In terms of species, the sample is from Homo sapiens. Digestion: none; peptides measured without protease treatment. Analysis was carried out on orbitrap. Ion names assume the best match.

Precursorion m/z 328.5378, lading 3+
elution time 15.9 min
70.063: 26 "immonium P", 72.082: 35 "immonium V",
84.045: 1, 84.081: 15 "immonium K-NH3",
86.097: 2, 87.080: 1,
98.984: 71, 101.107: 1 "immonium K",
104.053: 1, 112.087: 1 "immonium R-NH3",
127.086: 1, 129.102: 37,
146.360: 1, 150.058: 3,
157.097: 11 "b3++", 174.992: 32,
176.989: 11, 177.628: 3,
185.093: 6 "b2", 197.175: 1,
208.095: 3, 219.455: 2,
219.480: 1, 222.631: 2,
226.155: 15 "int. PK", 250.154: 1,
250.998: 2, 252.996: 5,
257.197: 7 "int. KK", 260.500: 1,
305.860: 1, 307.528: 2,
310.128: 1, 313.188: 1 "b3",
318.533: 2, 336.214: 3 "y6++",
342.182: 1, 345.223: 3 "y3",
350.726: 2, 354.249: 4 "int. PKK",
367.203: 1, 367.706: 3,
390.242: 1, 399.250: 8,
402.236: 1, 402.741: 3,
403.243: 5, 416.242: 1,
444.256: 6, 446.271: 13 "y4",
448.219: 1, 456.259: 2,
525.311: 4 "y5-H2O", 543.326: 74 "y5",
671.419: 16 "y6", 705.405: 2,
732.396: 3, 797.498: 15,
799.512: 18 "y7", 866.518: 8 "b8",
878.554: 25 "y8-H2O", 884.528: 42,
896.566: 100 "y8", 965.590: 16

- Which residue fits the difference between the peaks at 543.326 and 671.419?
  With a residue mass of 128.095, lysine (K) matches the gap of 128.093.

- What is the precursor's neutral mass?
  First m/z − 1.00728, then × 3: 982.592 Da.

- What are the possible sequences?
  SPKKPTRAV (prob. 99%)

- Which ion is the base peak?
  The annotation at m/z 896.566 is y8, which stands for the last 8 residues (PKKPTRAV), charge 1+.

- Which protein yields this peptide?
  Pleckstrin homology domain-containing family A member 4 (PLEKHA4, Q9H4M7), residues 26 to 34.

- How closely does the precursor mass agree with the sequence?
  The expected m/z is 328.5381, making the error -0.8 ppm.